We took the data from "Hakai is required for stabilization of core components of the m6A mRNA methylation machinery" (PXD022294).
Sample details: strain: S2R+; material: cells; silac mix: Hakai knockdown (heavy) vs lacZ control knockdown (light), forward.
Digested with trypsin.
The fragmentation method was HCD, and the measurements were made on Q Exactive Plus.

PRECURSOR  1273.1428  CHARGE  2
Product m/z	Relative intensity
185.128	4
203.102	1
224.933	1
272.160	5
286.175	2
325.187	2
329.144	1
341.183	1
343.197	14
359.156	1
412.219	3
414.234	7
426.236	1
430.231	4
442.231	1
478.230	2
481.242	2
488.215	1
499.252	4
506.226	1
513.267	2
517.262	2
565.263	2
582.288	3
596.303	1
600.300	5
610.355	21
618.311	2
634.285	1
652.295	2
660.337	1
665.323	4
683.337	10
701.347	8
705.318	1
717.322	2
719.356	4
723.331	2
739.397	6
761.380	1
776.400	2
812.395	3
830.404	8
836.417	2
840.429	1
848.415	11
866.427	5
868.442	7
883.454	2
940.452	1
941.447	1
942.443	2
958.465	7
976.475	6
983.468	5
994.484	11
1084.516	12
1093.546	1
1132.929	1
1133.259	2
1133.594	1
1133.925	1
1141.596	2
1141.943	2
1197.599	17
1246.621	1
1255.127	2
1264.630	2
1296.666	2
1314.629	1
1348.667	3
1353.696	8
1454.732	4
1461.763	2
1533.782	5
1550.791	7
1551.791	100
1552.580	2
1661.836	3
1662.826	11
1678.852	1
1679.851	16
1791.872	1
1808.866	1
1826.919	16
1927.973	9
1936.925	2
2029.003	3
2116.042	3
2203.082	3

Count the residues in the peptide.
Residues: 25.

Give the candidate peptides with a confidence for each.
SALASSTTFQPTGVLTDEEPVAGTR[Label:13C(6)15N(4)]
Confidence: 99%
Not ruled out: none found

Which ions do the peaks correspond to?
m/z 185.13: y1
m/z 286.18: y2
m/z 414.23: y4
m/z 610.36: y6
m/z 739.40: y7
m/z 868.44: y8
m/z 983.47: y9
m/z 1084.52: y10
m/z 1197.60: y11
m/z 1296.67: y12
m/z 1353.70: y13
m/z 1454.73: y14
m/z 1551.79: y15
m/z 776.40: y15++
m/z 1679.85: y16
m/z 840.43: y16++
m/z 1826.92: y17
m/z 1927.97: y18
m/z 2029.00: y19
m/z 2116.04: y20
m/z 272.16: b3
m/z 343.20: b4
m/z 430.23: b5
m/z 517.26: b6
m/z 618.31: b7
m/z 719.36: b8
m/z 866.43: b9
m/z 994.48: b10
m/z 1348.67: b14
m/z 1461.76: b15
m/z 2203.08: b22
m/z 1533.78: y15-H2O
m/z 1661.84: y16-H2O
m/z 1662.83: y16-NH3
m/z 325.19: b4-H2O
m/z 412.22: b5-H2O
m/z 499.25: b6-H2O
m/z 600.30: b7-H2O
m/z 701.35: b8-H2O
m/z 848.42: b9-H2O
m/z 976.48: b10-H2O
m/z 1264.63: parent-NH3++
m/z 203.10: int. TT
m/z 426.24: int. PVAGT
m/z 478.23: int. TTFQ

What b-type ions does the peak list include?
b3, b4, b5, b6, b7, b8, b9, b10, b14, b15 and b22.

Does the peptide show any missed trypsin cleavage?
None present.

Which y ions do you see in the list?
y1, y2, y4, y6, y7, y8, y9, y10, y11, y12, y13, y14, y15, y16, y17, y18, y19 and y20.

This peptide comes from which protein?
LD14179p (Dmel\CG17249, Q9W0B6), residues 409 to 433.